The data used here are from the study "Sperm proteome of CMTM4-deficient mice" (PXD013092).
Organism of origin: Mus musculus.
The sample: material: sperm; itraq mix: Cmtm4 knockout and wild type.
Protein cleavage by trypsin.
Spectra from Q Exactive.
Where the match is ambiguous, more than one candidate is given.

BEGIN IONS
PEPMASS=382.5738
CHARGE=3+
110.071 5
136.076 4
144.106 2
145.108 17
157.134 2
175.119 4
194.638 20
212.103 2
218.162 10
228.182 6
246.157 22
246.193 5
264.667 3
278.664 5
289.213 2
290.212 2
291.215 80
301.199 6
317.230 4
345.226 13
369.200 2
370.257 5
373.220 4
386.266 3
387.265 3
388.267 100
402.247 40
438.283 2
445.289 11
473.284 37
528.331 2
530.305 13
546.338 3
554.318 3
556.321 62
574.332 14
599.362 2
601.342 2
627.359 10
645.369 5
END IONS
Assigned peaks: 145.108 (whole tag), 194.638 (y(2)(2+)), 218.162 (a(1)), 246.157 (b(1)), 291.215 (y(1)), 317.230 (a(2)), 345.226 (b(2)), 370.257 (y(2)-H2O), 388.267 (y(2)), 402.247 (b(3)), 445.289 (a(4)), 473.284 (b(4)), 546.338 (a(5)), 556.321 (b(5)-H2O), 574.332 (b(5)), 627.359 (b(6)-H2O), 645.369 (b(6))
Proposed sequence: [iTRAQ4plex]-TVGATALPK[iTRAQ4plex]
Confidence: 99%
Modifications: an iTRAQ 4-plex tag on the N-terminus and an iTRAQ 4-plex tag on K9 | Chemical formula: C46[13C]6H92N12[15N]2O14 | Monoisotopic mass: 1144.7059 Da | Bonds covered: 8 of 8 | Precursor neutral mass: 1144.700 Da | Residues the ladder does not order: none